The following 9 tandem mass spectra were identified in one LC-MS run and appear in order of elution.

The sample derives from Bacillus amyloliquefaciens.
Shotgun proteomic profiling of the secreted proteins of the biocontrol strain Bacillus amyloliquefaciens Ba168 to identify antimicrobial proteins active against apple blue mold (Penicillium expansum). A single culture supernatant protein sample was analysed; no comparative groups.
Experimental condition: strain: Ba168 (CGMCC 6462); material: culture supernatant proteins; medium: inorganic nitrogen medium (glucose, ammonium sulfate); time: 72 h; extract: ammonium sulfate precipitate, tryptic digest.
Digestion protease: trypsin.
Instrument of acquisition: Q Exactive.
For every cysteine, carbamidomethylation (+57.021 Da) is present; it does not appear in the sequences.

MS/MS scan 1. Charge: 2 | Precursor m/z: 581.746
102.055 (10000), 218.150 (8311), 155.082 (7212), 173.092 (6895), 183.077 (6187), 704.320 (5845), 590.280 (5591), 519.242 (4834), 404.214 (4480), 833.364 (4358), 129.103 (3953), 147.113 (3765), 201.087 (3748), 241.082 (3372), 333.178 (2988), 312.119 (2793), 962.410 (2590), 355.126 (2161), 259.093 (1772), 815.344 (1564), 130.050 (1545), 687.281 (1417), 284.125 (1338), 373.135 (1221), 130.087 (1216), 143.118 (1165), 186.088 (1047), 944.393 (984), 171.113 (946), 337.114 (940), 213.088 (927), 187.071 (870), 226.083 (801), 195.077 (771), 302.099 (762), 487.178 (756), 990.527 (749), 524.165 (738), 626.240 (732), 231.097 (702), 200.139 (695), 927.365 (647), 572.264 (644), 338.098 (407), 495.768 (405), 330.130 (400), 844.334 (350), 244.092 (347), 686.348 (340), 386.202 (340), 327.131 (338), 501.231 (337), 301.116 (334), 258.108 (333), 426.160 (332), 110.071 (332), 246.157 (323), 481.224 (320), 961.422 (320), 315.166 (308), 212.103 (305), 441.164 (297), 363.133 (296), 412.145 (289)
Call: EAEENADADAK
Conf.: 99%
Lower-ranked matches: none
Matched intensity: 79%; Species: Bacillus amyloliquefaciens
Peak labels: y1 at 147.113, y2 at 218.150, y3 at 333.178, y4 at 404.214, y5 at 519.242, y6 at 590.280, y7 at 704.320, y8 at 833.364, y9 at 962.410, b2 at 201.087, b3 at 330.130, y1-H2O at 129.103, y1-NH3 at 130.087, y2-H2O at 200.139, y3-H2O at 315.166, y4-H2O at 386.202, y5-H2O at 501.231, y6-H2O at 572.264, y9-H2O at 944.393, b2-H2O at 183.077, b3-H2O at 312.119, b4-H2O at 441.164, b6-H2O at 626.240, a1 at 102.055, a2 at 173.092, internal-NA at 186.088, internal-AD at 187.071, internal-EN-H2O at 226.083, internal-EE-CO at 231.097, internal-EE-H2O at 241.082, internal-EN at 244.092, internal-ADA at 258.108, internal-EE at 259.093, internal-NAD at 301.116, internal-DAD at 302.099, internal-EEN-H2O at 355.126, internal-EEN at 373.135

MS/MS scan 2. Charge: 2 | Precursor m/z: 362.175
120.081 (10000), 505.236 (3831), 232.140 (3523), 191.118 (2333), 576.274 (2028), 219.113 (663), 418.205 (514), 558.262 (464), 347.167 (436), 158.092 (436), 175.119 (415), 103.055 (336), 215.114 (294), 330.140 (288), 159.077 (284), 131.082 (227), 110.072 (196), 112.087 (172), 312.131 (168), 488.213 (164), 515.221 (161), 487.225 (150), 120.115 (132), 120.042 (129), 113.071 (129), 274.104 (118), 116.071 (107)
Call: FASADGR
Conf.: 99%
Lower-ranked matches: none
Matched intensity: 95%; Species: Bacillus amyloliquefaciens
Peak labels: y1 at 175.119, y2 at 232.140, y3 at 347.167, y4 at 418.205, y5 at 505.236, y6 at 576.274, b2 at 219.113, y1-NH3 at 158.092, y2-NH3 at 215.114, y3-NH3 at 330.140, y5-H2O at 487.225, y5-NH3 at 488.213, y6-H2O at 558.262, a2 at 191.118, internal-AS-CO at 131.082, internal-AS at 159.077, internal-SAD at 274.104, imm(R-NH3) at 112.087, imm(F) at 120.081

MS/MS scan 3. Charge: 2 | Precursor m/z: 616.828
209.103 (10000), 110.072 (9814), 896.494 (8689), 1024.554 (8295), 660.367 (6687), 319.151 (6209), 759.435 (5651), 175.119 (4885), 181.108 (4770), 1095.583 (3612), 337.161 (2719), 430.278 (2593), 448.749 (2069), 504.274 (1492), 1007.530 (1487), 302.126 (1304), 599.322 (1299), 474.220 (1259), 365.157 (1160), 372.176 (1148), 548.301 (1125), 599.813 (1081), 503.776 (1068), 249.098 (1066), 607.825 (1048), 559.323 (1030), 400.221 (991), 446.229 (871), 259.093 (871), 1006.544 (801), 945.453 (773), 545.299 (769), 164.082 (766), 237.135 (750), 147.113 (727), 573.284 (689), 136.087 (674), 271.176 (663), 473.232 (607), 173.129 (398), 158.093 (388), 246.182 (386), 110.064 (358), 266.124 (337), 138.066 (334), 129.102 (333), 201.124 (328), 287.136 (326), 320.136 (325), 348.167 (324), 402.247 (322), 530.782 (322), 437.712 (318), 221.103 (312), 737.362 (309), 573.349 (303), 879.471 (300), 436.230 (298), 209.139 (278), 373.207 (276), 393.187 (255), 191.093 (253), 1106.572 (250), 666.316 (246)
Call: HAQHVTEAALR
Conf.: 99%
Lower-ranked matches: none
Matched intensity: 84%
Peak labels: y1 at 175.119, y4 at 430.278, y5 at 559.323, y6 at 660.367, y7 at 759.435, y8 at 896.494, y8²⁺ at 448.749, y9 at 1024.554, y10 at 1095.583, y10²⁺ at 548.301, b2 at 209.103, b3 at 337.161, b4 at 474.220, b5 at 573.284, b8²⁺ at 437.712, b9 at 945.453, b9²⁺ at 473.232, y1-NH3 at 158.093, y2-NH3 at 271.176, y8-NH3 at 879.471, y9-H2O at 1006.544, y9-NH3 at 1007.530, y9-H2O²⁺ at 503.776, b2-H2O at 191.093, b3-H2O at 319.151, b3-NH3 at 320.136, b7-H2O²⁺ at 393.187, a2 at 181.108, a4 at 446.229, precursor-H2O²⁺ at 607.825, internal-VT-CO at 173.129, internal-VT at 201.124, internal-HV-CO at 209.139, internal-HV at 237.135, internal-QH at 266.124, internal-AQHV at 436.230, imm(H) at 110.072

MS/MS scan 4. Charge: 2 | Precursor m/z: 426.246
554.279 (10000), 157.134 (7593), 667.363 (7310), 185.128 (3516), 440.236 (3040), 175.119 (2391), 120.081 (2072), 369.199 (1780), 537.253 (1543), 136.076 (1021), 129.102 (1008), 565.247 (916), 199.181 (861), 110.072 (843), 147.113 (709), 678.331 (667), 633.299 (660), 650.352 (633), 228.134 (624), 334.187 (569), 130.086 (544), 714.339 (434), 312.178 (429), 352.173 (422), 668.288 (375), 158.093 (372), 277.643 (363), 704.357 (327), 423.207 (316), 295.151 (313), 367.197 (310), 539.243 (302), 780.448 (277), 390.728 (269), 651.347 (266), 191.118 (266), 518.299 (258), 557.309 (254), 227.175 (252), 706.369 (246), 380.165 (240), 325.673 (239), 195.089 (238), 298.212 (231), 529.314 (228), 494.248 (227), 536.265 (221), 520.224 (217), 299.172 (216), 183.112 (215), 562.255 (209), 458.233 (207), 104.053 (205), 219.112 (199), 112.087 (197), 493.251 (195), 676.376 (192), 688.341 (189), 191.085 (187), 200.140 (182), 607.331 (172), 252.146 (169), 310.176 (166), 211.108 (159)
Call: ALINAGHR
Conf.: 99%
Lower-ranked matches: none
Matched intensity: 75%
Peak labels: y1 at 175.119, y2 at 312.178, y3 at 369.199, y4 at 440.236, y5 at 554.279, y5²⁺ at 277.643, y6 at 667.363, y6²⁺ at 334.187, y7 at 780.448, y7²⁺ at 390.728, b2 at 185.128, b3 at 298.212, y1-NH3 at 158.093, y2-NH3 at 295.151, y3-NH3 at 352.173, y4-NH3 at 423.207, y5-NH3 at 537.253, y6-NH3²⁺ at 325.673, a2 at 157.134, internal-GH at 195.089, internal-LI-CO at 199.181, internal-IN-CO at 200.140, internal-LI at 227.175, internal-IN at 228.134, internal-INA at 299.172, internal-NAGH at 380.165, imm(H) at 110.072, imm(R-NH3) at 112.087

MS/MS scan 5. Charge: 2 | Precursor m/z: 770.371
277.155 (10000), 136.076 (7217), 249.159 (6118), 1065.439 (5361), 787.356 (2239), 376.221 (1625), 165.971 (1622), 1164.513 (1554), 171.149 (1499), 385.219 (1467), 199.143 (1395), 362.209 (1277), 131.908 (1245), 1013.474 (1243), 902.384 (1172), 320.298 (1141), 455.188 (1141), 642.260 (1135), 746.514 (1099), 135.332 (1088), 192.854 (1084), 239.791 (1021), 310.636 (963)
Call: IYVVYDSEGEHTK
Conf.: 99%
Lower-ranked matches: none
Matched intensity: 76%
Peak labels: y3 at 385.219, y7 at 787.356, y8 at 902.384, y9 at 1065.439, y10 at 1164.513, b2 at 277.155, b3 at 376.221, a2 at 249.159, internal-VV-CO at 171.149, internal-VV at 199.143, internal-YVV at 362.209, imm(Y) at 136.076

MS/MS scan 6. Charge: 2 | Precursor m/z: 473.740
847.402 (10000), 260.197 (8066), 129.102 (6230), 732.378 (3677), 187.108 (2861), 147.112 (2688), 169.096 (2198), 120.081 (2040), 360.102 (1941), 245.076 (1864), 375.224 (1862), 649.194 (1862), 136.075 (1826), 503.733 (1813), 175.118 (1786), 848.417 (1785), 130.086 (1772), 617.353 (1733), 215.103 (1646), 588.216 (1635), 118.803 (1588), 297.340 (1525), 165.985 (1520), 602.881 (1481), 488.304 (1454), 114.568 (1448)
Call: VDDELDLK
Conf.: 99%
Lower-ranked matches: none
Matched intensity: 67%
Peak labels: y1 at 147.112, y2 at 260.197, y3 at 375.224, y4 at 488.304, y5 at 617.353, y6 at 732.378, y7 at 847.402, b2 at 215.103, y1-H2O at 129.102, y1-NH3 at 130.086, a2 at 187.108, internal-DE at 245.076, internal-DDE at 360.102

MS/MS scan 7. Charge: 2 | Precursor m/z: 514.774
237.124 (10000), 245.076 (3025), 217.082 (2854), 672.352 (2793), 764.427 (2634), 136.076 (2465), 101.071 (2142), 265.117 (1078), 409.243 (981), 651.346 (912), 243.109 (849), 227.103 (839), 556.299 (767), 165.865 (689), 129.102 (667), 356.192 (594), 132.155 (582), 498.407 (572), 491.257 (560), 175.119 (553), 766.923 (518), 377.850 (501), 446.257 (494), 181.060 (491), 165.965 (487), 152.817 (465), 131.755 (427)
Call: TYLNQYVK
Conf.: 90%
Lower-ranked matches: none
Matched intensity: 57%
Peak labels: y3 at 409.243, y5 at 651.346, y6 at 764.427, b2 at 265.117, y1-H2O at 129.102, a2 at 237.124, internal-NQ at 243.109, internal-LNQ at 356.192, imm(Q) at 101.071, imm(Y) at 136.076

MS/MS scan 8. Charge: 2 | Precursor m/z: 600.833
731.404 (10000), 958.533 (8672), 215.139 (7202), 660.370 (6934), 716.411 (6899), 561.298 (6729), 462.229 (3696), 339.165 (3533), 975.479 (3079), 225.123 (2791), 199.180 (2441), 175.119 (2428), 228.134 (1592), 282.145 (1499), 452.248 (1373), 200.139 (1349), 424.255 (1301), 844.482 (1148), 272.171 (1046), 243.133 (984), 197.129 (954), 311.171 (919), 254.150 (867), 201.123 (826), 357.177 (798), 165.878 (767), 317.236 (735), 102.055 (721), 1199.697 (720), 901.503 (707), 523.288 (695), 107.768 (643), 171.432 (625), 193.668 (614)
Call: ELGGLAVVGTER
Conf.: 99%
Lower-ranked matches: none
Matched intensity: 72%; Species: Bacillus amyloliquefaciens
Peak labels: y1 at 175.119, y4 at 462.229, y5 at 561.298, y6 at 660.370, y7 at 731.404, y8 at 844.482, y9 at 901.503, y10 at 958.533, b2 at 243.133, b4 at 357.177, b2-H2O at 225.123, b3-H2O at 282.145, b4-H2O at 339.165, b5-H2O at 452.248, b6-H2O at 523.288, a1 at 102.055, a2 at 215.139, internal-LGG at 228.134

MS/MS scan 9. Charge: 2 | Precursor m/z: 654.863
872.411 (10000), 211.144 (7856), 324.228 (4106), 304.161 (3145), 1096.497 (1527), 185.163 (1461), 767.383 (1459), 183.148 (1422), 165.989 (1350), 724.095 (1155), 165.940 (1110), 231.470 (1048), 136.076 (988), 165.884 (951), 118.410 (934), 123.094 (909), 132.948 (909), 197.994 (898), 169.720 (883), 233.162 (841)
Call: LPLIPLNEDER
Conf.: 90%
Lower-ranked matches: none
Matched intensity: 62%; Species: Bacillus amyloliquefaciens
Peak labels: y2 at 304.161, y7 at 872.411, b2 at 211.144, b3 at 324.228, a2 at 183.148